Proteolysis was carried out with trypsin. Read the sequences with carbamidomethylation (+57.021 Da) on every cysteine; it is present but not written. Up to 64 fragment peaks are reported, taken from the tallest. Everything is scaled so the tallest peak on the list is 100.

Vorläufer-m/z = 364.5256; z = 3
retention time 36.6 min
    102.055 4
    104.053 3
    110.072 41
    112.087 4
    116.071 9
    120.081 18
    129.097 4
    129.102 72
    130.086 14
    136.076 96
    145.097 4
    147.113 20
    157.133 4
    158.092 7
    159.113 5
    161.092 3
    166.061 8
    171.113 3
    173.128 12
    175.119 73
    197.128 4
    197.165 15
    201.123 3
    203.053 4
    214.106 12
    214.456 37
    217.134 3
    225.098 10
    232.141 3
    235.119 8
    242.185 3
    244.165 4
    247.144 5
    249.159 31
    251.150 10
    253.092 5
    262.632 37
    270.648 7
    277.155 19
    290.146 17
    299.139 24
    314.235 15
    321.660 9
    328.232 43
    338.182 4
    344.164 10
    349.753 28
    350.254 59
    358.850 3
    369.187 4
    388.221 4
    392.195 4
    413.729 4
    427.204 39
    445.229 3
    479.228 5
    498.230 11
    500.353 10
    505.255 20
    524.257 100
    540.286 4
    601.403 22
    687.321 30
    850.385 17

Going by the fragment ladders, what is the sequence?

The precursor at m/z 364.5256, charge 3+, has a neutral mass of 1090.555 Da.

For the y series, read from the C-terminus and start from water plus a proton (19.018):
y1 175.119: +156.101 = R
y2 290.146: +115.027 = D
y3 427.204: +137.058 = H
y4 524.257: +97.053 = P
y5 687.321: +163.064 = Y
y6 850.385: +163.064 = Y
Spacing between the final y ion and MH+: 241.18 = a gap, perhaps K + L/I

What the steps support is <241.18>YYPHDR; they leave the rest open.

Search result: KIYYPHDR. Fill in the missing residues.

241.18 Da is KI, whose residues add up to 241.179.
Total: 1090.556 Da calculated, 1090.555 Da from the precursor.

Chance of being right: 99%
Fragment assignments: y4 524.257, imm Y 136.076, y1 175.119, imm H 110.072, y3 427.204, y4 2+ 262.632, internal IY-CO 249.159, y5 687.321, internal IY 277.155, y6 850.385, y2 290.146, y3 2+ 214.106, y5 2+ 344.164, internal HD-CO 225.098, internal PH 235.119, y1-NH3 158.092, internal HD 253.092, b3-NH3 388.221, imm R-NH3 112.087, precursor-NH3 3+ 358.850, b2 242.185
Probable co-eluting peptide: RPDEISGGMK [z=3] - y1 147.113, b3 369.187, y4 392.195, y5 479.228, b4 498.230